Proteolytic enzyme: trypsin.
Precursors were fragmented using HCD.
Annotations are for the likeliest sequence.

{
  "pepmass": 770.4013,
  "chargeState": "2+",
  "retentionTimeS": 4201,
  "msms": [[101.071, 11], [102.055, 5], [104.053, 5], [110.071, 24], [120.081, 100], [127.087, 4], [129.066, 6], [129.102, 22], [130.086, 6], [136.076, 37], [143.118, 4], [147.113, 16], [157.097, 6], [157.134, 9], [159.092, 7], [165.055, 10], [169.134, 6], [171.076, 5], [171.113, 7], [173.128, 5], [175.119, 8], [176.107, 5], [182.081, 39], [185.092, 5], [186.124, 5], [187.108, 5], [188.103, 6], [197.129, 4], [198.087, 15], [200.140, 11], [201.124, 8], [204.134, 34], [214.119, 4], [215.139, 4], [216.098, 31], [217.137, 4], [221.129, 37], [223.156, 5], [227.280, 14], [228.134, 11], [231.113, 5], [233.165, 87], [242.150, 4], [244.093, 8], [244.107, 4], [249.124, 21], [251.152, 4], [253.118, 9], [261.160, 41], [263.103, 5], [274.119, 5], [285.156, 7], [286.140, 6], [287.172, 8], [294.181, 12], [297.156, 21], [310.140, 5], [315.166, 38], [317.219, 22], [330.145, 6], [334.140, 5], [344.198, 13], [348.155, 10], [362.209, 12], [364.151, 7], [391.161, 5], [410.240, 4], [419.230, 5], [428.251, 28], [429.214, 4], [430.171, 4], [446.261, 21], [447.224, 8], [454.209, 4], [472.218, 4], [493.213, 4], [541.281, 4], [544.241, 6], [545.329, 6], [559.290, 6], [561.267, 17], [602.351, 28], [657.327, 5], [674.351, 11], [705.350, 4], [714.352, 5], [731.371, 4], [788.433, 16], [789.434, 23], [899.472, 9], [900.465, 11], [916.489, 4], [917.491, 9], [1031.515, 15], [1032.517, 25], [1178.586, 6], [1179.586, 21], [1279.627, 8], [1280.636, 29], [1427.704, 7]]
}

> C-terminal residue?
Lysine, written K.

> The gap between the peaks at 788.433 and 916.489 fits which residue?
Between the peaks lies a gap of 128.056, matching glutamine (Q), for which the residue mass is 128.059.

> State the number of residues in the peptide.
Its length is 13 residues.

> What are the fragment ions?
101.071 immonium Q | 102.055 immonium E | 120.081 immonium F | 129.102 y1-H2O+ | 130.086 y1-NH3+ | 147.113 y1+ | 159.092 immonium W | 186.124 y2-H2O+ | 187.108 y2-NH3+ | 204.134 y2+ | 233.165 a2+ | 261.160 b2+ | 286.140 internal-GVE | 317.219 y3+ | 344.198 b3-H2O+ | 362.209 b3+ | 364.151 internal-TFD | 391.161 internal-FDQ | 428.251 y4-H2O+ | 430.171 internal-DQW | 446.261 y4+ | 472.218 internal-WGVE | 545.329 y5+ | 602.351 y6+ | 788.433 y7+ | 916.489 y8+ | 1031.515 y9+ | 1178.586 y10+ | 1279.627 y11+

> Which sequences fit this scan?
IFTFDQWGVELGK
Estimated probability: 90%

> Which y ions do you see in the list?
y1, y2, y3, y4, y5, y6, y7, y8, y9, y10 and y11.